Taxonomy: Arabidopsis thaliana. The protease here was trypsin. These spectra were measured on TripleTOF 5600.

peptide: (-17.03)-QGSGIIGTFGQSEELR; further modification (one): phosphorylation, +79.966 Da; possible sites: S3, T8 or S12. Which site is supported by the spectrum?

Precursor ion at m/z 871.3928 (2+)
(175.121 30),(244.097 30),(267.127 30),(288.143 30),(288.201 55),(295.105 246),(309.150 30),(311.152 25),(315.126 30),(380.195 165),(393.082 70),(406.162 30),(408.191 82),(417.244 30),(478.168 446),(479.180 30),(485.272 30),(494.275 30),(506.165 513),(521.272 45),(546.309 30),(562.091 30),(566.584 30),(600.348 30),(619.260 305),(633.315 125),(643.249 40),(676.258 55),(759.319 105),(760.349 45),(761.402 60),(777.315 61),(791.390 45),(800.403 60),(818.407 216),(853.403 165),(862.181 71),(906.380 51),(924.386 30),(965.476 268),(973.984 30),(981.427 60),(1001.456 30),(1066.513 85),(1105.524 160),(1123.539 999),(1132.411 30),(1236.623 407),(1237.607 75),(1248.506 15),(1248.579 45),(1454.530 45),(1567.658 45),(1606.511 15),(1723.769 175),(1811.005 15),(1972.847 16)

b5 at 506.165, y10 at 1123.539 and y11 at 1236.623 will fit S3 but will not fit T8. Localization to S3 is in line with b5 at 506.165, y10 at 1123.539 and y11 at 1236.623; localization to S12 is not. S3 bears the modification, and the peptide is (-17.03)-QGS(+79.97)GIIGTFGQSEELR.

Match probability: 0.99
Annotation:
y1 175.121
y2 288.201
y3 417.244
y5 633.315
y7 818.407
y8 965.476
y9 1066.513
y10 1123.539
y11 1236.623
b4 393.082
b5 506.165
b6 619.260
b7 676.258
b8 777.315
b9 924.386
b10 981.427
b15 1567.658
y7-H2O 800.403
y10-H2O 1105.524
b4-H3PO4 295.105
b5-H3PO4 408.191
b6-H3PO4 521.272
b8-H2O 759.319
b9-H2O 906.380
a5 478.168